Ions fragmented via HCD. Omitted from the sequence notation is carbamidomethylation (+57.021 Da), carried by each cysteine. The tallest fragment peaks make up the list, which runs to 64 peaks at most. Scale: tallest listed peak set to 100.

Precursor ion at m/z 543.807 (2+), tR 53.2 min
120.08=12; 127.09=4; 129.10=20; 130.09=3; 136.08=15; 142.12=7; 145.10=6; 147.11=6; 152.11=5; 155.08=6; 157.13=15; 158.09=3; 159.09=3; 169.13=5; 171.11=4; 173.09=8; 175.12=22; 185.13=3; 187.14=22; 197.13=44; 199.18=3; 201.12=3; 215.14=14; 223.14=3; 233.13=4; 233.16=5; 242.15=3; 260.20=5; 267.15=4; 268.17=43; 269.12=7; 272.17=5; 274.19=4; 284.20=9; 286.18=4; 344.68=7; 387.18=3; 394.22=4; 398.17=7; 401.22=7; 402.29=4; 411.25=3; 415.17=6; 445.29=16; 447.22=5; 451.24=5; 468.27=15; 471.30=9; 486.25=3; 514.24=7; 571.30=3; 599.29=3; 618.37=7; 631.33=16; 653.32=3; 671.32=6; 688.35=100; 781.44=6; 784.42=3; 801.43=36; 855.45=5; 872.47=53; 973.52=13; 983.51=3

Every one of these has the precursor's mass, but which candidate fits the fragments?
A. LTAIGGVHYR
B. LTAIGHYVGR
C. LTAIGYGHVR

C: LTAIGYGHVR.

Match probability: 0.99
Peak annotations:
y1+	175.12
y2+	274.19
y3+	411.25
y4+	468.27
y5+	631.33
y6+	688.35
y6++	344.68
y7+	801.43
y7++	401.22
y8+	872.47
y9+	973.52
b2+	215.14
b3+	286.18
y1-NH3+	158.09
y3-NH3+	394.22
y4-NH3+	451.24
y6-NH3+	671.32
y7-NH3+	784.42
y8-NH3+	855.45
b2-H2O+	197.13
b3-H2O+	268.17
a2+	187.14
int TA-CO	145.10
int TA-H2O	155.08
int AI-CO	157.13
int IG	171.11
int TA	173.09
int AI	185.13
int AIG	242.15
int GYGH	415.17
immonium Y	136.08